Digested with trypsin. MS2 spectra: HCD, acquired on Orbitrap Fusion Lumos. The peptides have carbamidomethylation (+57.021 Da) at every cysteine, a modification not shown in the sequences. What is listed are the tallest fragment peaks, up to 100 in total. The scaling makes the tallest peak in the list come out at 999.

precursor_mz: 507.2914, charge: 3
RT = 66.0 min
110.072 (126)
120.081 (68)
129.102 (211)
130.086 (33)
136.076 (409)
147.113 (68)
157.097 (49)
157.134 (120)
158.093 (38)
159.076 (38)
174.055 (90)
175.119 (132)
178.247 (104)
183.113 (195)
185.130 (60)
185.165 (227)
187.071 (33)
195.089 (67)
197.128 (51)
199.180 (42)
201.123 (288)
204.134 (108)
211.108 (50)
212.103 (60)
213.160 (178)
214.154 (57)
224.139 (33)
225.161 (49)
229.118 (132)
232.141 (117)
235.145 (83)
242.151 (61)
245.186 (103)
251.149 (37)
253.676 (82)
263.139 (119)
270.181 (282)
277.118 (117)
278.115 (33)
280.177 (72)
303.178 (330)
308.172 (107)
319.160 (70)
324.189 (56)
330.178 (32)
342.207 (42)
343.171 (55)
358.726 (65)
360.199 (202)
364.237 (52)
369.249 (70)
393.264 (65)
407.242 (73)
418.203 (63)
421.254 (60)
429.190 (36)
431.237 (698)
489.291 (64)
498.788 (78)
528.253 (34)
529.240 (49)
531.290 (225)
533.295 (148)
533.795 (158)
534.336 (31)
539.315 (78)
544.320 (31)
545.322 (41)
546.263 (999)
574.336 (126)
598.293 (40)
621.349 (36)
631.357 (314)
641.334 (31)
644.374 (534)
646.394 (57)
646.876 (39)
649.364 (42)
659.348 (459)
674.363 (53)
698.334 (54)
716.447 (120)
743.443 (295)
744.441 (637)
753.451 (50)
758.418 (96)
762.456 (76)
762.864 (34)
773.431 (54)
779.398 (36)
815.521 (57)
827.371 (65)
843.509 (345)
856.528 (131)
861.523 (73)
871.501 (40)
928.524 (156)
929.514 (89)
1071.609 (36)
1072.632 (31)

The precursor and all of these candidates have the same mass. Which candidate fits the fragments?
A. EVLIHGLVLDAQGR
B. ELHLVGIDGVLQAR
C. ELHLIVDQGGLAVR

Chosen: A (EVLIHGLVLDAQGR).

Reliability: 0.99
Explained peaks:
| m/z | ion |
|---|---|
| 175.119 | y1 |
| 232.141 | y2 |
| 360.199 | y3 |
| 431.237 | y4 |
| 546.263 | y5 |
| 659.348 | y6 |
| 330.178 | y6++ |
| 758.418 | y7 |
| 871.501 | y8 |
| 928.524 | y9 |
| 533.295 | y10++ |
| 229.118 | b2 |
| 342.207 | b3 |
| 649.364 | b6 |
| 762.456 | b7 |
| 861.523 | b8 |
| 545.322 | b10++ |
| 158.093 | y1-NH3 |
| 343.171 | y3-NH3 |
| 528.253 | y5-H2O |
| 529.240 | y5-NH3 |
| 641.334 | y6-H2O |
| 211.108 | b2-H2O |
| 324.189 | b3-H2O |
| 574.336 | b5-H2O |
| 631.357 | b6-H2O |
| 744.441 | b7-H2O |
| 843.509 | b8-H2O |
| 201.123 | a2 |
| 159.076 | int. DA-CO |
| 185.165 | int. VL-CO |
| 187.071 | int. DA |
| 195.089 | int. HG |
| 213.160 | int. VL |
| 251.149 | int. IH |
| 308.172 | int. IHG |
| 364.237 | int. LIH |
| 407.242 | int. HGLV |
| 421.254 | int. LIHG |
| 110.072 | imm. H |
| 533.795 | y10++ isotope |
Another precursor seems to contribute: GVLVILDQR (2+, m/z 506.81): b2 157.097, b3 270.181, y2 303.178, b4 369.249, y3 418.203, y4 531.290, y5 644.374, y6 743.443, y7 856.528